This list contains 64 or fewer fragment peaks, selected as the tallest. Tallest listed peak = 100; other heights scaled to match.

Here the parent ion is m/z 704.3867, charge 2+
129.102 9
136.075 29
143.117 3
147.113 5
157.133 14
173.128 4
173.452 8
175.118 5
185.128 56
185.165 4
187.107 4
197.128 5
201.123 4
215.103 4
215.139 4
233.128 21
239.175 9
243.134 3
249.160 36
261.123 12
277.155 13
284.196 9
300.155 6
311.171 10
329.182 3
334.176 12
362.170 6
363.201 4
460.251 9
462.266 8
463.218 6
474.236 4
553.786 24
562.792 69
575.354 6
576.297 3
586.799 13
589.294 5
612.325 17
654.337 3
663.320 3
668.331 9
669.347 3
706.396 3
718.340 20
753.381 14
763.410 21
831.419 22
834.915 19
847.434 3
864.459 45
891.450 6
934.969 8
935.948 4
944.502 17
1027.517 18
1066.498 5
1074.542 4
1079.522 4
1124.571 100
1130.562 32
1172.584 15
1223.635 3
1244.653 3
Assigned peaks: 175.118: y1 | 363.201: y3 | 462.266: y4 | 575.354: y5 | 706.396: y6 | 763.410: y7 | 864.459: y8 | 1027.517: y9 | 1124.571: y10 | 562.792: y10++ | 1223.635: y11 | 612.325: y11++ | 185.128: b2 | 284.196: b3 | 847.434: y8-NH3 | 553.786: y10-H2O++ | 157.133: a2 | 187.107: int. VS | 197.128: int. VP | 233.128: int. PY-CO | 261.123: int. PY | 362.170: int. PYT | 663.320: int. PYTGMI | 136.075: immonium Y
Shortlist:
* IAVPYTGMIVSTR | 99%
Chemical formula: C63H106N16O18S; Precursor mass error: -0.2 ppm; Explained intensity: 57%; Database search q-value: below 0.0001; Protein: Iron-only hydrogenase maturation rSAM protein HydG (hydG, C0D3S4); Organism: [Clostridium] asparagiforme; Neutral mass: 1406.759 Da; Residues whose order the peaks leave open: I1-A2, S11-T12
Another precursor seems to contribute: YLGELIEEGVER, 2+, precursor 703.86. Ions: 277.155: b2 | 334.176: b3 | 460.251: y4 | 463.218: b4 | 589.294: y5 | 718.340: y6 | 831.419: y7 | 944.502: y8 | 1130.562: y10

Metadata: Sample conditions: material: cell lysate; treatment: vehicle (DMSO); time: 4 h. Digest: trypsin. Measured on Orbitrap Fusion.